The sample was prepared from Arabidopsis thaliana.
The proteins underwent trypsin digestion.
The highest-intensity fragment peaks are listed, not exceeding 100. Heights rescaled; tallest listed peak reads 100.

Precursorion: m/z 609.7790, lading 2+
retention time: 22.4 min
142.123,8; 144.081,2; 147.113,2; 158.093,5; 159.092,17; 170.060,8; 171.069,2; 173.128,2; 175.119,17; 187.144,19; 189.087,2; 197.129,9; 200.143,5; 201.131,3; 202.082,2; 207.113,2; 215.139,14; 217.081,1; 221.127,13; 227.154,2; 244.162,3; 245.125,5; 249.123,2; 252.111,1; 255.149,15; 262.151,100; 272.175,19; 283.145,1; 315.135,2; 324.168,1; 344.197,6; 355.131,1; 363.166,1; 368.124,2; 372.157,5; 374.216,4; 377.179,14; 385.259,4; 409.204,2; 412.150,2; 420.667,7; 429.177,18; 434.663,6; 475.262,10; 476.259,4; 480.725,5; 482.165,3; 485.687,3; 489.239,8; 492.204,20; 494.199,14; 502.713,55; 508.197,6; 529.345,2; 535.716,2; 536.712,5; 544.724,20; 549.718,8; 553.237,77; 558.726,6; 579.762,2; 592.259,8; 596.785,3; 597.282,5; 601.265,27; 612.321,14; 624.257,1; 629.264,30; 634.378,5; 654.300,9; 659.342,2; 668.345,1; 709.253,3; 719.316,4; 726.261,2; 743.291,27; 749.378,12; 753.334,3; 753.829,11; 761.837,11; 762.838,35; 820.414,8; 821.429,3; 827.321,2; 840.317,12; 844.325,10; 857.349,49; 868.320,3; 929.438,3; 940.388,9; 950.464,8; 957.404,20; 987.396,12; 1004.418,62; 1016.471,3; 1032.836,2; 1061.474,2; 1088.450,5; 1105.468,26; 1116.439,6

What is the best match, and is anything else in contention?
ITFNNHDDSR - 99%

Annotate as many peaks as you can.
  158.093 y1-NH3
  175.119 y1
  187.144 a2
  197.129 b2-H2O
  215.139 b2
  221.127 int(TF-CO)
  245.125 y2-NH3
  249.123 int(TF)
  252.111 int(NH)
  262.151 y2
  315.135 y5++
  344.197 b3-H2O
  363.166 int(TFN)
  372.157 y6++
  377.179 y3
  420.667 y7-NH3++
  429.177 y7++
  482.165 int(NHDD)
  492.204 y4
  494.199 y8-NH3++
  502.713 y8++
  544.724 y9-NH3++
  553.237 y9++
  601.265 p-NH3++
  629.264 y5
  840.317 y7-NH3
  857.349 y7
  940.388 b8-NH3
  957.404 b8
  987.396 y8-NH3
  1004.418 y8
  1105.468 y9

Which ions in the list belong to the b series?
b2 and b8.

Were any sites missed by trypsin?
There are none.